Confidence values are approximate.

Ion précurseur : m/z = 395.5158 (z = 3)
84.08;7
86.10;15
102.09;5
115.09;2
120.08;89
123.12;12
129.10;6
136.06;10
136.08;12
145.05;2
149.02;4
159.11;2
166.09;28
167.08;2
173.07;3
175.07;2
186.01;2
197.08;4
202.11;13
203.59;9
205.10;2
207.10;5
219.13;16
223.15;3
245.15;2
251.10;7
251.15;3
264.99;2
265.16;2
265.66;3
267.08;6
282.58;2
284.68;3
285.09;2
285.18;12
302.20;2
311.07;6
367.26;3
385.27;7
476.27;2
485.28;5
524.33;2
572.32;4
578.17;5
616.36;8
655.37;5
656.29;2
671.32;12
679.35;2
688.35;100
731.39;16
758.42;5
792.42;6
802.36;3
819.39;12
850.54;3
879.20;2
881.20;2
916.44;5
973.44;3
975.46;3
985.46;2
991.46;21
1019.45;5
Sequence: RYRPDMPCF
Estimated probability: 99%
Formula: C52H77N15O13S2
Theoretical neutral mass: 1183.5267 Da
Intensity explained: 52%
Bonds covered: 5 of 8
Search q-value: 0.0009
Species: Homo sapiens
Observed mass: 1183.526 Da
Order not fixed by the main ion series: R1-R3, P4-D5
Peaks accounted for: 120.08 imm F; 136.08 imm Y; 166.09 y1; 476.27 b3; 671.32 b5-NH3; 688.35 b5; 802.36 b6-NH3; 819.39 b6; 916.44 b7; 991.46 a8; 1019.45 b8

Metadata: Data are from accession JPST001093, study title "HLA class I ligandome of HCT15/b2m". Sample species: Homo sapiens. No protease step here; the peptides were measured undigested. MS/MS acquired on Q Exactive.